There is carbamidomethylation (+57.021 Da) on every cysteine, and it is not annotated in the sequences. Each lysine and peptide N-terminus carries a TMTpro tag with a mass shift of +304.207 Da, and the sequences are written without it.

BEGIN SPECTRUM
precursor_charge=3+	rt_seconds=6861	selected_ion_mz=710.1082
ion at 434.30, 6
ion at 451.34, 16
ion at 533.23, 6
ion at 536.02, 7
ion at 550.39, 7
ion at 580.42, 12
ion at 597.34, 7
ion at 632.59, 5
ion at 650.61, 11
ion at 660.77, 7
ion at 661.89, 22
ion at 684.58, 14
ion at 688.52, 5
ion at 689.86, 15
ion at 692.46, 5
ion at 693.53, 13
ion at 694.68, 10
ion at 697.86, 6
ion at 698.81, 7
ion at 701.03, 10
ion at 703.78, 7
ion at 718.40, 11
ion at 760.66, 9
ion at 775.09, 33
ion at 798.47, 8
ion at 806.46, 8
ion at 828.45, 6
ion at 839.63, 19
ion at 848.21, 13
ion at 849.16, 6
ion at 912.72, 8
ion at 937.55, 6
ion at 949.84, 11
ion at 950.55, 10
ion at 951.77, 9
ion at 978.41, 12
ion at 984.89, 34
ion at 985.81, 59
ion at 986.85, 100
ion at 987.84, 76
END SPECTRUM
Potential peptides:
1) EVVEKELLEK (prob. 99%)
Mods: only the fixed ones; Formula: C78[13C]21H169N15[15N]6O28; Calculated mass: 2127.2973 Da; Error: +2.6 ppm; Bonds covered: 9 of 9; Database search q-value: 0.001; Source protein: RB1-inducible coiled-coil protein 1 (RB1CC1, Q8TDY2); Species: Homo sapiens; Measured neutral mass: 2127.303 Da; Residues whose order the peaks leave open: none
Peak assignments: y1 (451.34), y2 (580.42), y3 (693.53), y4 (806.46), y6++ (684.58), y8++ (798.47), y9++ (848.21), b2 (533.23), b3 (632.59), b5++ (597.34), b6++ (661.89), b7++ (718.40), b8++ (775.09)

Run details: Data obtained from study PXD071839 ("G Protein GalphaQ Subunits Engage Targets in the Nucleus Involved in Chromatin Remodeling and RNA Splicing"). Sample from Homo sapiens. Biotin labeling (500 µM, 1 h), streptavidin pulldown, on-bead trypsin digestion, TMT10plex labeling, high-pH reversed-phase fractionation into 8 fractions; nano-LC C18 on Orbitrap Fusion with multinotch SPS-MS3; Proteome Discoverer 2.4. Recorded for this sample: strain: HEK293A; material: cells; extract: streptavidin pulldown of biotinylated proteins; multiplexed conditions: Galphaq(Q209L)-TurboID, Galphaq(wild type)-TurboID, TurboID-CaaX control. Enzymatic digestion was performed using trypsin. The instrument in this experiment was Orbitrap Fusion; ions were fragmented by CID. Fragment m/z values are accurate only to about 0.5.